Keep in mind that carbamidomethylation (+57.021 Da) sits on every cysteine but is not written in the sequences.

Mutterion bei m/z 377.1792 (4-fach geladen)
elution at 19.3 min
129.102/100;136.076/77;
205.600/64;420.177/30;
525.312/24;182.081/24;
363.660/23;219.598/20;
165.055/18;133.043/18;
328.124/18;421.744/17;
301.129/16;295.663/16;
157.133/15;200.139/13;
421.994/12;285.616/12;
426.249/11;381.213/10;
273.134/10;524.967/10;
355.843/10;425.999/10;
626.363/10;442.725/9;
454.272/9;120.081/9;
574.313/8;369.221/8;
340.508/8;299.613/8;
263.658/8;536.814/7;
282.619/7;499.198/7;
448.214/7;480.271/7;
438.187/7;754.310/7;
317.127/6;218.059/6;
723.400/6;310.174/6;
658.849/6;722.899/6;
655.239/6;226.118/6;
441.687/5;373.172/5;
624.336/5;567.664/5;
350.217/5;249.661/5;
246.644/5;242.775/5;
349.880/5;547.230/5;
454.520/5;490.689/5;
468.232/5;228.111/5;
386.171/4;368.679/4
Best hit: HYHCGVQDKAKY, confident, 99%
Modifications: only the fixed ones
Molecular formula: C66H96N20O19S
Calculated mass: 1504.6881 Da
Mass error: -0.3 ppm
Explained intensity: 35%
Backbone bonds with an ion: 10 of 11
Source protein: PHD finger protein 6 (PHF6, Q8IWS0)
Protein positions: 302-313
Taxon: Homo sapiens
Residues the ladder does not order: H1-Y2
What each peak is:
129.102/100 "unassigned";136.076/77 "immonium Y";
205.600/64 "unassigned";420.177/30 "b3-18";
525.312/24 "unassigned";182.081/24 "y1";
363.660/23 "unassigned";219.598/20 "b3^2";
165.055/18 "unassigned";133.043/18 "immonium C(cam)";
328.124/18 "b5^2";421.744/17 "unassigned";
301.129/16 "b2";295.663/16 "unassigned";
157.133/15 "unassigned";200.139/13 "unassigned";
421.994/12 "unassigned";285.616/12 "unassigned";
426.249/11 "unassigned";381.213/10 "y3";
273.134/10 "a2";524.967/10 "unassigned";
355.843/10 "unassigned";425.999/10 "unassigned";
626.363/10 "unassigned";442.725/9 "unassigned";
454.272/9 "unassigned";120.081/9 "unassigned";
574.313/8 "unassigned";369.221/8 "unassigned";
340.508/8 "unassigned";299.613/8 "b4^2";
263.658/8 "unassigned";536.814/7 "unassigned";
282.619/7 "unassigned";499.198/7 "b8^2";
448.214/7 "unassigned";480.271/7 "unassigned";
438.187/7 "b3";754.310/7 "b6";
317.127/6 "int. CGV";218.059/6 "unassigned";
723.400/6 "unassigned";310.174/6 "y2";
658.849/6 "unassigned";722.899/6 "unassigned";
655.239/6 "b5";226.118/6 "unassigned";
441.687/5 "b7^2";373.172/5 "unassigned";
624.336/5 "y5";567.664/5 "unassigned";
350.217/5 "unassigned";249.661/5 "unassigned";
246.644/5 "y4-17^2";242.775/5 "unassigned";
349.880/5 "unassigned";547.230/5 "unassigned";
454.520/5 "unassigned";490.689/5 "b8-17^2";
468.232/5 "unassigned";228.111/5 "unassigned";
386.171/4 "unassigned";368.679/4 "unassigned"

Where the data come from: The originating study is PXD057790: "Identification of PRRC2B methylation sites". Organism: Homo sapiens. Sample details: strain: HEK 293T; extract: chymotrypsin digest. The proteins were cleaved with chymotrypsin. Instrument = Q Exactive; fragmentation = HCD.